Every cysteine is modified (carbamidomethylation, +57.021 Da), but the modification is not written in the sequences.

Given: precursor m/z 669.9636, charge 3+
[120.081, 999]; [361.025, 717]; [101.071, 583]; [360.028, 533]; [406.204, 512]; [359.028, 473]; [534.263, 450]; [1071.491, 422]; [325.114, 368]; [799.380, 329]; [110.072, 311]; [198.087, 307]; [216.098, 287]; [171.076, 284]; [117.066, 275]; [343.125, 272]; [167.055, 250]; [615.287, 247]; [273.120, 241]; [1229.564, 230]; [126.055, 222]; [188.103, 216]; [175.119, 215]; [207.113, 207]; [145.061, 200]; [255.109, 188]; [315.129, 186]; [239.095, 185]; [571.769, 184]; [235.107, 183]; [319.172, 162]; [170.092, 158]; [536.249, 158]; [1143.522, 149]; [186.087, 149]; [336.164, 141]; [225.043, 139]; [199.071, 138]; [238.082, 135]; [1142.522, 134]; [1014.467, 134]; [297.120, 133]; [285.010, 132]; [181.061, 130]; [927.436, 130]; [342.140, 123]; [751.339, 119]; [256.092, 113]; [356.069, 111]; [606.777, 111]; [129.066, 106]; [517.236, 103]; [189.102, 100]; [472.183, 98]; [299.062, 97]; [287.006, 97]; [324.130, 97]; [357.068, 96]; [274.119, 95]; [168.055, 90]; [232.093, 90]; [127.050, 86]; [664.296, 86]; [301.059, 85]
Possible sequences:
- QSGSFSGQSAGSQQHQSGSR: fairly confident, 90%
PTMs: none
Molecular formula: C78H122N30O33
Theoretical neutral mass: 2006.8791 Da
Protein's organism: Rattus norvegicus
Order not shown by the fragments: Q1-S2, S4-F5, S6-Q8, G18-S19
Peaks accounted for: a1+ at 101.07, imm H at 110.07, int. SG-CO at 117.07, imm F at 120.08, int. SG-H2O at 127.05, int. AG at 129.07, int. SG at 145.06, y1+ at 175.12, int. GQ at 186.09, a2+ at 188.10, b2-H2O+ at 198.09, b2-NH3+ at 199.07, int. SF-CO at 207.11, b2+ at 216.10, int. SGS at 232.09, int. SF at 235.11, b3-H2O+ at 255.11, b3-NH3+ at 256.09, b3+ at 273.12, y3+ at 319.17, y6++ at 336.16, b4-H2O+ at 342.14, b4-NH3+ at 343.13, y4+ at 406.20, y5-NH3+ at 517.24, y5+ at 534.26, y10++ at 536.25, y11++ at 571.77, y12-NH3++ at 606.78, y12++ at 615.29, p-NH3+++ at 664.30, y15++ at 751.34, y7+ at 799.38, y8+ at 927.44, y9+ at 1014.47, y10+ at 1071.49, y11+ at 1142.52, y11+ isotope at 1143.52, y12+ at 1229.56

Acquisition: The sample was taken from Rattus norvegicus. Sample details: method: nanoLC-MS/MS, data-dependent acquisition, label-free. The digest was prepared with trypsin.